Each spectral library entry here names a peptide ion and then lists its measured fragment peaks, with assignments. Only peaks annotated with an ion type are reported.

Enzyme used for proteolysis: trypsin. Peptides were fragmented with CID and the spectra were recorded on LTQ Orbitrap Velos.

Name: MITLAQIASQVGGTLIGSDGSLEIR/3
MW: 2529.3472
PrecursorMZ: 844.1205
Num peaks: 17
288.203 27 y2+
417.245 62 y3+
530.332 25 y4+
617.357 17 y5+
658.355 17 b6+
674.382 32 y6+
771.443 21 b7+
789.409 25 y7+
876.442 36 y8+
880.463 16 y18++
915.461 14 y9-H2O+
929.501 15 b9+
933.462 100 y9+
1001.024 19 y20++
1046.549 32 y10+
1057.567 35 b10+
1156.644 19 b11+
Chance of being right: 0.99

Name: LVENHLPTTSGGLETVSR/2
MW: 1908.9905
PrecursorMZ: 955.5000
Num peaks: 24
365.194 2 NHL internal
462.263 2 y4+
494.235 2 ENHL internal
565.309 4 a5+
591.308 2 y5+
593.303 13 b5+
678.391 11 a6+
688.379 2 b6-H2O+
689.361 10 b6-NH3+
706.387 62 b6+
727.882 3 y14++
784.904 7 y15++
818.434 4 y8+
840.420 2 y16-H2O++
840.919 3 y16-NH3++
849.425 4 y16++
905.467 6 y9+
1006.519 3 y10+
1107.571 2 y11+
1186.602 3 y12-H2O+
1204.617 100 y12+
1317.698 13 y13+
1448.744 2 b14+
1454.760 2 y14+
Chance of being right: 0.99